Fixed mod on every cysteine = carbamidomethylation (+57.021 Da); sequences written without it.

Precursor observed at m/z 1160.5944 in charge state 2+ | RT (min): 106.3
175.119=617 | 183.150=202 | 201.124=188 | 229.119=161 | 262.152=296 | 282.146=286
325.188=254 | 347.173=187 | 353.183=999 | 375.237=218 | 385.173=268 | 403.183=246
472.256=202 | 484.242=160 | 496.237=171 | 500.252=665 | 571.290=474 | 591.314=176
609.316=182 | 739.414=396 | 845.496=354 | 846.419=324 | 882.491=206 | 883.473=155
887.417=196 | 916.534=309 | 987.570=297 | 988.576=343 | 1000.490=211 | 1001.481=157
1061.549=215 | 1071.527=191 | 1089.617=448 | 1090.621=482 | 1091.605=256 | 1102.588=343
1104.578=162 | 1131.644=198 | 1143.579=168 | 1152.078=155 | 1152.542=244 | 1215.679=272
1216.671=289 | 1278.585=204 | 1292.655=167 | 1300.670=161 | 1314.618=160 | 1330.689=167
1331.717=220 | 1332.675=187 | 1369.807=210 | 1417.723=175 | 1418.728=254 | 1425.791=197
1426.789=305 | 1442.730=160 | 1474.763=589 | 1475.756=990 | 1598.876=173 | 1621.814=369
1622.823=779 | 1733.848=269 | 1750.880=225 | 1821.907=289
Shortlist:
- (-18.01)-EVAAFAQFGSDLDAATQQLLSR	0.70
Observed mass: 2319.174 Da
Peak annotations: 175.119 is y1 | 262.152 is y2 | 282.146 is b3 | 325.188 is a4 | 347.173 is internal FAQ | 353.183 is b4 | 375.237 is y3 | 472.256 is a5 | 500.252 is b5 | 571.290 is b6 | 845.496 is y7 | 846.419 is b8 | 916.534 is y8 | 987.570 is y9 | 988.576 is y9 13C | 1102.588 is y10 | 1152.078 is prec-17^2 | 1215.679 is y11 | 1330.689 is y12 | 1417.723 is y13 | 1418.728 is y13 13C | 1474.763 is y14 | 1475.756 is y14 13C | 1621.814 is y15

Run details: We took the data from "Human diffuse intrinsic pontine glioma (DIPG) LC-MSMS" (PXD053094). The origin of the sample is Homo sapiens. The sample: material: anti-Flag immunoprecipitate from whole-cell lysate; extract: Flag affinity pull-down, SDS-PAGE gel bands. Digestion: trypsin. For these measurements the instrument was Q Exactive HF and fragmentation was done by HCD.